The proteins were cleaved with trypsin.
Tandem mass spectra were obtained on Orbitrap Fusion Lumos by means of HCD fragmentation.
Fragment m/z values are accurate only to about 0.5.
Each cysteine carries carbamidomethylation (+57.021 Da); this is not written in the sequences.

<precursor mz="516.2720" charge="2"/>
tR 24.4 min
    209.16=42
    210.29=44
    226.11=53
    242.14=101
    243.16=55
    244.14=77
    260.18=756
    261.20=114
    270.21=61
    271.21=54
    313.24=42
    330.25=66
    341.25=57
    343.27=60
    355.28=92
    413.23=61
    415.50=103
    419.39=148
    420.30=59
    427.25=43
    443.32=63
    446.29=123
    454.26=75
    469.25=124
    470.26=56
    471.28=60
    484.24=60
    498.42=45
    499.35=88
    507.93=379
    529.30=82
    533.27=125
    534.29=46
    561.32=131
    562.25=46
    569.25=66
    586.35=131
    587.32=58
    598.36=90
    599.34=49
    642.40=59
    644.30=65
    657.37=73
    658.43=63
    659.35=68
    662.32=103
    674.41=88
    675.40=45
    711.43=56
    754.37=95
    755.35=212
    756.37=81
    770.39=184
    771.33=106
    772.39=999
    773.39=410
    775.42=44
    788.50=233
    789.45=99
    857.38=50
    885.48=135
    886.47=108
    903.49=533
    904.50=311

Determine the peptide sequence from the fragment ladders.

The precursor m/z of 516.2720 at charge 2+ translates to a neutral mass of 1030.529 Da.

Reading the y ions from the C-terminus, with water plus a proton (19.018) as the start:
y2 260.18: +241.16 = tentatively K/Q + L/I, order unknown
y? 446.29: +186.11 = tentatively W, or A + D, or E + G, or S + V, order unknown
y? 561.32: +115.03 = D
y? 674.41: +113.09 = L/I
y? 788.50: +114.09 = N
y? 903.49: +114.99 = D
End of the y ladder to MH+: 128.05 = K/Q

b series, N-terminal end first, starting from the mass of a proton (1.007):
b2 244.14: +243.13 = tentatively D + K/Q, or E + N, or G + W, or R + S, order unknown
b4 471.28: +227.14 = tentatively A + R, or K/Q + V, or L/I + N, order unknown
b5 586.35: +115.07 = D
b? 772.39: +186.04 = tentatively W, or A + D, or E + G, or S + V, order unknown
b? 885.48: +113.09 = L/I
The last b ion falls 128.05 short of MH+ minus water, which corresponds to K/Q

Combined: (K/Q)DNLD[186.04]L(K/Q). These steps give only the mass of each gap. L = Leu or Ile.

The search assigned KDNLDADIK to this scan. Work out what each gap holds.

AD weighs 186.064, for the gap of 186.04.
Its calculated mass is 1030.529 Da, and the precursor gives 1030.529.

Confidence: 99%
Matched peaks: b2-H2O 226.11; y2-H2O 242.14; b2 244.14; y2 260.18; a3 330.25; b3-NH3 341.25; y4 446.29; b4-NH3 454.26; b4 471.28; y5 561.32; y5 13C 562.25; b5-NH3 569.25; b5 586.35; b5 13C 587.32; y6 674.41; y6 13C 675.40; b7-H2O 754.37; b7-NH3 755.35; b7-NH3 13C 756.37; b7 772.39; b7 13C 773.39; y7 788.50; y7 13C 789.45; b8 885.48; y8 903.49; y8 13C 904.50